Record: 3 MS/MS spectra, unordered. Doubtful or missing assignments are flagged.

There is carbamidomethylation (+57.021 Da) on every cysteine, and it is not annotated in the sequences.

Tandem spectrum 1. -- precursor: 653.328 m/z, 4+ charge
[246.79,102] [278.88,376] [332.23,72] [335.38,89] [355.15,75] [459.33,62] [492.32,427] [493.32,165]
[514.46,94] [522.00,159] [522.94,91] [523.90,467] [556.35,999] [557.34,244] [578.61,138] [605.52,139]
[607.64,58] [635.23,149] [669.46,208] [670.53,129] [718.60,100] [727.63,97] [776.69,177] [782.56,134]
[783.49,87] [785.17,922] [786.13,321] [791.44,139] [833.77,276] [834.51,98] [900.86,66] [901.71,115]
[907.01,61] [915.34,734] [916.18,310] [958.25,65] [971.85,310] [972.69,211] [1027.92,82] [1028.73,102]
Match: KEDRFDVHQLANDPYLLPHM(ox)R (0.98)
Theoretical neutral mass: 2609.2809 Da | Cleavages seen: 11 of 20 | Organism: Homo sapiens | Neutral mass: 2609.283 Da | Residues the ladder does not order: K1-D6, V7-H8, A11-N12, H19-R21
Annotated peaks:
556.35  y4
785.17  b13^2
915.34  b15^2
523.90  b13^3
278.88  y4^2
971.85  b16^2
833.77  b14^2
557.34  y4 iso1
669.46  y5
522.00  y8^2
635.23  b10^2
791.44  b6
578.61  b9^2
782.56  y6
901.71  y15-18^2
727.63  b12^2
514.46  b8^2
335.38  y5^2
783.49  y6 iso1
355.15  b3-18
459.33  y3
607.64  y15^3

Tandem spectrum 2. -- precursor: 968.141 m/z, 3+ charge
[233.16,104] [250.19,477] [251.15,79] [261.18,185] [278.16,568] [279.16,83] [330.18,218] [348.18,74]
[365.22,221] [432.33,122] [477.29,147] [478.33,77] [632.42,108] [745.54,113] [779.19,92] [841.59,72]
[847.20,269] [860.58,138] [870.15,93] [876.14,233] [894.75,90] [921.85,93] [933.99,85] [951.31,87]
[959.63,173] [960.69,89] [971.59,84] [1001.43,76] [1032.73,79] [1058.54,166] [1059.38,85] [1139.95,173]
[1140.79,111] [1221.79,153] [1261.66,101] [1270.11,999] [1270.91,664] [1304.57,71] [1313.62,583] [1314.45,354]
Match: NYSPYYNTIDDLKDQIVDLTVGNNK (0.99)
Theoretical neutral mass: 2901.4032 Da | Cleavages seen: 11 of 24 | Organism: Homo sapiens | Neutral mass: 2901.401 Da | Residues the ladder does not order: N1-Y2, P4-Y5, T8-D11, L12-I16, T20-V21, G22-K25
Annotated peaks:
1270.11  y22^2
1313.62  y23^2
278.16  b2
250.19  a2
847.20  y22^3
876.14  y23^3
365.22  b3
261.18  y2 or b2-17
959.63  y9
1139.95  y20^2
1058.54  y19^2
860.58  y8
432.33  y4
745.54  y7
632.42  y6
779.19  y14^2
960.69  y9 iso1
1001.43  y18^2
348.18  b3-17

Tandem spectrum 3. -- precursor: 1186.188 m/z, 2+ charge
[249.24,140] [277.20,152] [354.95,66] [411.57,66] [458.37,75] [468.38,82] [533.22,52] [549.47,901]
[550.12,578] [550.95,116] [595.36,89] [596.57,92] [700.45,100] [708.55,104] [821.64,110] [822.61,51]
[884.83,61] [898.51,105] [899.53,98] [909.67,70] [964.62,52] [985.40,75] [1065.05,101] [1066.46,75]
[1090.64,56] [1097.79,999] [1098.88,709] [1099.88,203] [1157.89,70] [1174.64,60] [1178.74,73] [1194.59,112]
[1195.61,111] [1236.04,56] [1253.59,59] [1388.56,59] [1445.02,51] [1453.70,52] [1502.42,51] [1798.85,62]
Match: no peptide assigned
Neutral mass: 2370.361 Da

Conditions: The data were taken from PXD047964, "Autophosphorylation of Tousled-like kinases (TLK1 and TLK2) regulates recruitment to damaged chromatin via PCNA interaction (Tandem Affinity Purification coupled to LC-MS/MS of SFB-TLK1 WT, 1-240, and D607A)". Sample organism: Homo sapiens. Proteolysis was carried out with trypsin. MS/MS acquired on Orbitrap Fusion Lumos. Fragment m/z values are accurate only to about 0.5.